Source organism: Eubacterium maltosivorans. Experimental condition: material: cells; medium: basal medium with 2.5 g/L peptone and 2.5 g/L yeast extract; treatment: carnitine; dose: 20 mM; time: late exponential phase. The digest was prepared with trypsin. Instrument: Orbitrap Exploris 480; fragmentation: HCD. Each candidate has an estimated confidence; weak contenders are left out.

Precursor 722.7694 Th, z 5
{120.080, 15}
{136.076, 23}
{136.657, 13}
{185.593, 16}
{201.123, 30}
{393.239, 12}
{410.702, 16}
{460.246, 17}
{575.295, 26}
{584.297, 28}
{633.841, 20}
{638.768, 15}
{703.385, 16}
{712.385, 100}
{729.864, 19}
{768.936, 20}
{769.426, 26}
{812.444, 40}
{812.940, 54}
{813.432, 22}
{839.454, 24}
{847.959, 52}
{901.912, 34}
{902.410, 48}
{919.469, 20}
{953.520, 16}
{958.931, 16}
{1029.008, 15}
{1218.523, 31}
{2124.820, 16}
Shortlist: {"RVHPDNTVFTYQGDGDLASIGTAEIIHAAARGEK": "90%"}
Mods: none | Elemental formula: C156H245N47O52 | Backbone bonds with an ion: 11 of 33 | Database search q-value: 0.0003 | Protein match: 2-oxoglutarate oxidoreductase (CPZ25_019425, A0A4V1GMI4) | Protein positions: 81-114 | Species: Eubacterium maltosivorans | Precursor neutral mass: 3608.811 Da
Peak labels: y_14²⁺ 712.385, y_16²⁺ M+1 812.940, y_17²⁺ 847.959, b_16²⁺ M+1 902.410, y_16²⁺ 812.444, b_16²⁺ 901.912, internal-TV 201.123, b_10²⁺ 584.297, b_10-H2O²⁺ 575.295, y_8 839.454, Y immonium 136.076, b_8 919.469, y_15²⁺ 768.936, b_12²⁺ 729.864, b_8²⁺ 460.246, y_14-H2O²⁺ 703.385, b_7²⁺ 410.702, y_19-NH3²⁺ 953.520, b_2-NH3²⁺ 120.080, b_3 393.239